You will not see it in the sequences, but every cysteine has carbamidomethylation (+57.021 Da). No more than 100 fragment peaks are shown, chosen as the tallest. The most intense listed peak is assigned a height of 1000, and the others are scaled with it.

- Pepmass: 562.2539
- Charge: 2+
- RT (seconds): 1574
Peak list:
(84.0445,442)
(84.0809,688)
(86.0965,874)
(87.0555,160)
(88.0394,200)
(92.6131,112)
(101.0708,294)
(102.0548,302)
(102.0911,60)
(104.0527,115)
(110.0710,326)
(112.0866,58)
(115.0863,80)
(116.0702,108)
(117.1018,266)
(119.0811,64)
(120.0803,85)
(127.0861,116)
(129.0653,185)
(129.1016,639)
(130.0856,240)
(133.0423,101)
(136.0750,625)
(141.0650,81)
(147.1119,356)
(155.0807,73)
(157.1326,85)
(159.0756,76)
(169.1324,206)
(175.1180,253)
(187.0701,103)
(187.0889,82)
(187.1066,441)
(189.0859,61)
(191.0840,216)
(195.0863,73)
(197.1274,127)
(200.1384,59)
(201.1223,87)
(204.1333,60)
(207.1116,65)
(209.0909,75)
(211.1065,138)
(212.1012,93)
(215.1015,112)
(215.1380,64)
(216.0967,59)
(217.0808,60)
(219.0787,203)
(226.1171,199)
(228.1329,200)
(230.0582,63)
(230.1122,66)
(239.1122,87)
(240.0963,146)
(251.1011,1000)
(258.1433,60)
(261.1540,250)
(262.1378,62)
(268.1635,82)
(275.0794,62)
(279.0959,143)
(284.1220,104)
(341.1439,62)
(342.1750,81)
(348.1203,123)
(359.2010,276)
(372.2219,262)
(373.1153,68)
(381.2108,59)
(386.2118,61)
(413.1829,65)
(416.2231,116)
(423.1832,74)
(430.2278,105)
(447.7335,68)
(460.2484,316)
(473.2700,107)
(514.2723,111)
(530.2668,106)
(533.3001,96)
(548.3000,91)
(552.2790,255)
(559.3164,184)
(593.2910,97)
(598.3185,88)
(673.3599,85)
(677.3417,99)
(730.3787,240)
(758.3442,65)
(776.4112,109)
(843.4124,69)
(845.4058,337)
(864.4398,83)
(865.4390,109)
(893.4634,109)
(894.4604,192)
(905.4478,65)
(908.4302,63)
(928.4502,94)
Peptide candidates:
#1 DYDGNVTPSR (0.99)
Elemental formula: C46H70N14O19; Mass error: -0.8 ppm; Explained intensity: 24%; Cleavages seen: 7 of 9; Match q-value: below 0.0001; Measured neutral mass: 1122.493 Da
Annotated peaks: 87.0555 -> imm(N), 88.0394 -> a1, 112.0866 -> imm(R-NH3), 136.0750 -> imm(Y), 175.1180 -> y1, 251.1011 -> a2, 279.0959 -> b2, 342.1750 -> y3-NH3, 359.2010 -> y3, 460.2484 -> y4, 559.3164 -> y5, 673.3599 -> y6, 730.3787 -> y7, 845.4058 -> y8

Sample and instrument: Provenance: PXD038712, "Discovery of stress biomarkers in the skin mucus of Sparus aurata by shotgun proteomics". The biological material was derived from Sparus aurata. The sample: material: skin mucus; treatment: hypoxia. The protease used was trypsin. The instrument was Q Exactive.